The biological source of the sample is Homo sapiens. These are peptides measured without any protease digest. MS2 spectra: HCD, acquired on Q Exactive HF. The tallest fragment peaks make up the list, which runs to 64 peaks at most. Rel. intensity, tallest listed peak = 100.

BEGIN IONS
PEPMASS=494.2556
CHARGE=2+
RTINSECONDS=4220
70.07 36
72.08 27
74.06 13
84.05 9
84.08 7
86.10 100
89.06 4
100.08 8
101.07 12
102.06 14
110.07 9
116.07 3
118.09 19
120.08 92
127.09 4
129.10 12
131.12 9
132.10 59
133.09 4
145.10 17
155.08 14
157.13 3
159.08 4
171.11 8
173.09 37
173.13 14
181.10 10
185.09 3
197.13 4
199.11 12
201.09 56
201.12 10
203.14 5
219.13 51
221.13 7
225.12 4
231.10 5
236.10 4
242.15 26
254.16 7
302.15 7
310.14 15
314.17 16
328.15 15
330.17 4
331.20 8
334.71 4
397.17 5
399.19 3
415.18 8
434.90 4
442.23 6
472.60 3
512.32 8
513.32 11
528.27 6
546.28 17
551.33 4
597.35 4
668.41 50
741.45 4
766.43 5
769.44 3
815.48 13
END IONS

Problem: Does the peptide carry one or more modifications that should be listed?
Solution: No modification to report.

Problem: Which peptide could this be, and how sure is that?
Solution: AELQPTESL
Confidence: near certain, 99%

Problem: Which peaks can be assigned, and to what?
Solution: 132.10 is y1 | 219.13 is y2 | 546.28 is y5 | 201.09 is b2 | 314.17 is b3 | 442.23 is b4 | 201.12 is y2-H2O | 330.17 is y3-H2O | 528.27 is y5-H2O | 173.09 is a2 | 171.11 is internal PT-CO | 181.10 is internal PT-H2O | 199.11 is internal PT | 231.10 is internal TE | 242.15 is internal LQ | 310.14 is internal PTE-H2O | 328.15 is internal PTE | 415.18 is internal PTES | 70.07 is P immonium | 74.06 is T immonium | 84.05 is E-H2O immonium | 86.10 is L/I immonium | 101.07 is Q immonium | 102.06 is E immonium

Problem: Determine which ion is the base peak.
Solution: m/z 86.10 represents L/I immonium, namely the immonium ion of leucine or isoleucine.